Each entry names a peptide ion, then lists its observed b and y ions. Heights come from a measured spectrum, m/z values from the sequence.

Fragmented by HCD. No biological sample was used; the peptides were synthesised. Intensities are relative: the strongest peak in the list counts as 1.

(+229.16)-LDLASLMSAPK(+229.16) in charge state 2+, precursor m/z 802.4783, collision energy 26
<peaks>
(343.25,0.20) b1;
(376.28,0.09) y1;
(458.28,0.48) b2;
(473.33,1.00) y2;
(544.37,0.19) y3;
(571.37,0.19) b3;
(631.40,0.33) y4;
(642.40,0.29) b4;
(729.43,0.19) b5;
(762.44,0.29) y5;
(842.52,0.32) b6;
(875.52,0.13) y6;
(962.55,0.25) y7;
(973.56,0.29) b7;
(1033.59,0.17) y8;
(1060.59,0.18) b8;
(1131.63,0.39) b9;
(1146.68,0.27) y9;
(1261.70,0.17) y10
</peaks>

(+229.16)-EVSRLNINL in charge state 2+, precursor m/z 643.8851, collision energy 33
<peaks>
(132.10,0.02) y1;
(246.14,0.29) y2;
(351.21,0.23) b4++;
(359.21,0.41) b1;
(407.75,0.04) b5++;
(458.28,0.16) b2;
(464.77,0.28) b6++;
(521.32,0.25) b7++;
(545.31,0.09) b3;
(578.34,1.00) b8++;
(701.41,0.03) b4;
(829.49,0.09) y7;
(928.56,0.26) y8;
(1041.63,0.05) b7
</peaks>

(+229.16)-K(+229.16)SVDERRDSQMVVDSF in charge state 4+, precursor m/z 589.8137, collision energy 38
<peaks>
(166.09,0.50) y1;
(253.12,0.19) y2;
(294.22,0.04) b1++;
(337.73,0.04) b2++;
(368.15,0.01) y3;
(387.27,0.03) b3++;
(391.90,0.01) b6+++;
(443.94,0.04) b7+++;
(444.78,1.00) b4++;
(482.28,0.09) b8+++;
(509.30,0.04) b5++;
(511.29,0.06) b9+++;
(553.98,0.24) b10+++;
(587.43,0.02) b1;
(597.66,0.32) b11+++;
(630.68,0.22) b12+++;
(663.70,0.05) b13+++;
(670.32,0.02) y11++;
(702.05,0.33) b14+++;
(722.92,0.03) b8++;
(731.06,0.04) b15+++;
(734.85,0.08) y12++;
(888.56,0.16) b4;
(895.98,0.04) b11++
</peaks>

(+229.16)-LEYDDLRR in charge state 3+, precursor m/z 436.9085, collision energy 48
<peaks>
(166.11,0.06) y2++;
(175.12,1.00) y1;
(222.66,0.74) y3++;
(280.17,0.07) y4++;
(331.22,0.01) y2;
(343.25,0.30) b1;
(419.21,0.01) y6++;
(444.30,0.12) y3;
(472.30,0.17) b2;
(635.36,0.01) b3;
(750.39,0.02) b4
</peaks>

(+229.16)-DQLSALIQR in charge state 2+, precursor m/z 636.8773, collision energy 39
<peaks>
(175.12,0.90) y1;
(303.18,0.14) y2;
(345.20,0.66) b1;
(416.26,0.12) y3;
(473.26,0.38) b2;
(529.35,0.06) y4;
(586.34,0.24) b3;
(600.38,0.08) y5;
(673.37,0.34) b4;
(687.41,0.25) y6;
(744.41,1.00) b5;
(800.50,0.18) y7;
(857.49,0.88) b6;
(928.56,0.58) y8;
(970.58,0.26) b7;
(1098.64,0.13) b8
</peaks>

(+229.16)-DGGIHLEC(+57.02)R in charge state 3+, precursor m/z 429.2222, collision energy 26
<peaks>
(175.12,0.09) y1;
(289.14,0.02) y4++;
(335.15,0.29) y2;
(345.20,0.10) b1;
(355.20,0.75) b5++;
(357.67,0.72) y5++;
(402.22,0.02) b2;
(411.74,0.12) b6++;
(414.21,0.03) y6++;
(459.24,0.31) b3;
(464.19,0.42) y3;
(471.23,0.16) y8++;
(476.26,0.17) b7++;
(556.27,0.03) b8++;
(572.32,1.00) b4;
(577.28,0.99) y4;
(709.38,0.07) b5;
(714.34,0.13) y5
</peaks>

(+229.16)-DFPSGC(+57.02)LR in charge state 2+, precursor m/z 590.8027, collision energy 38
<peaks>
(175.12,0.57) y1;
(288.20,0.09) y2;
(345.20,0.93) b1;
(448.23,0.02) y3;
(492.27,0.51) b2;
(505.26,0.05) y4;
(589.32,0.05) b3;
(592.29,0.08) y5;
(676.35,0.17) b4;
(689.34,0.49) y6;
(733.37,0.26) b5;
(836.41,1.00) y7;
(893.40,0.30) b6
</peaks>

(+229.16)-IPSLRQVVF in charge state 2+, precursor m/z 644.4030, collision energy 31
<peaks>
(166.09,0.02) y1;
(265.15,0.03) y2;
(343.25,0.55) b1;
(398.77,0.07) b5++;
(462.80,0.04) b6++;
(512.33,0.09) b7++;
(527.34,0.03) b3;
(561.86,0.21) b8++;
(640.42,0.05) b4;
(796.52,0.02) b5;
(848.50,0.02) y7;
(945.55,1.00) y8;
(1023.65,0.01) b7
</peaks>

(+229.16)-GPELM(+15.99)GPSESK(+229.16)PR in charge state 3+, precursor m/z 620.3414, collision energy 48
<peaks>
(175.12,0.22) y1;
(272.17,0.33) y2;
(287.19,0.44) b1;
(315.22,0.05) y3++;
(358.73,0.11) y4++;
(384.24,0.07) b2;
(423.26,0.03) y5++;
(513.29,1.00) b3;
(515.30,0.16) y7++;
(543.81,0.07) y8++;
(626.37,0.36) b4;
(629.43,0.02) y3;
(716.46,0.13) y4;
(845.50,0.04) y5;
(932.54,0.09) y6;
(1029.59,0.06) y7;
(1086.61,0.11) y8
</peaks>

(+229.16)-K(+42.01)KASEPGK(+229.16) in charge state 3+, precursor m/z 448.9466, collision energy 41
<peaks>
(264.69,0.11) b2++;
(265.68,0.43) y3++;
(300.21,0.22) b3++;
(343.72,0.02) b4++;
(376.28,0.46) y1;
(400.28,0.01) b1;
(433.30,0.88) y2;
(528.37,0.34) b2;
(530.35,1.00) y3;
(599.41,0.10) b3;
(659.39,0.04) y4;
(686.44,0.10) b4;
(746.42,0.02) y5;
(815.48,0.06) b5
</peaks>

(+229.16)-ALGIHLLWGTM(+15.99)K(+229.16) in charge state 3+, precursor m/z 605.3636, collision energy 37
<peaks>
(301.21,0.02) b1;
(361.23,1.00) b5++;
(376.28,0.08) y1;
(414.29,0.02) b2;
(417.77,0.27) b6++;
(434.23,0.01) y5++;
(471.31,0.17) b3;
(474.32,0.06) b7++;
(523.31,0.04) y2;
(584.40,0.83) b4;
(595.87,0.04) b9++;
(624.36,0.04) y3;
(681.38,0.17) y4;
(721.46,0.18) b5;
(834.54,0.05) b6;
(867.46,0.11) y5;
(947.62,0.02) b7;
(980.54,0.04) y6
</peaks>

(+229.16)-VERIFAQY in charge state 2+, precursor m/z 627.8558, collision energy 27
<peaks>
(182.08,0.10) y1;
(310.14,0.07) y2;
(329.24,0.07) b1;
(381.18,0.04) y3;
(437.77,0.09) b5++;
(458.28,0.10) b2;
(473.29,0.12) b6++;
(537.32,1.00) b7++;
(614.38,0.06) b3;
(797.43,0.10) y6;
(874.53,0.05) b5;
(926.47,0.11) y7;
(945.57,0.13) b6
</peaks>

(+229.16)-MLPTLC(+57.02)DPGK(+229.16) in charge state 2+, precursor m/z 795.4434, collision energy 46
<peaks>
(361.21,1.00) b1;
(376.28,0.22) y1;
(433.30,0.12) y2;
(474.29,0.27) b2;
(530.35,0.66) y3;
(571.35,0.02) b3;
(645.38,0.02) y4;
(672.40,0.05) b4;
(805.41,0.02) y5
</peaks>

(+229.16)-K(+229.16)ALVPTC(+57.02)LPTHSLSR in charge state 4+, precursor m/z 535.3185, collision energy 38
<peaks>
(175.12,0.23) y1;
(262.15,0.03) y2;
(294.22,0.04) b1++;
(300.17,0.14) y5++;
(329.74,0.05) b2++;
(350.69,0.04) y6++;
(375.24,0.05) y3;
(386.28,0.37) b3++;
(399.22,0.10) y7++;
(435.81,1.00) b4++;
(462.27,0.21) y4;
(484.34,0.04) b5++;
(534.86,0.37) b6++;
(559.67,0.01) b11+++;
(587.43,0.02) b1;
(599.33,0.21) y5;
(614.88,0.28) b7++;
(655.38,0.03) b14+++;
(671.42,0.10) b8++;
(700.37,0.15) y6;
(771.55,0.05) b3;
(797.43,0.48) y7;
(870.62,0.12) b4;
(910.51,0.02) y8;
(1068.72,0.02) b6;
(1070.54,0.01) y9
</peaks>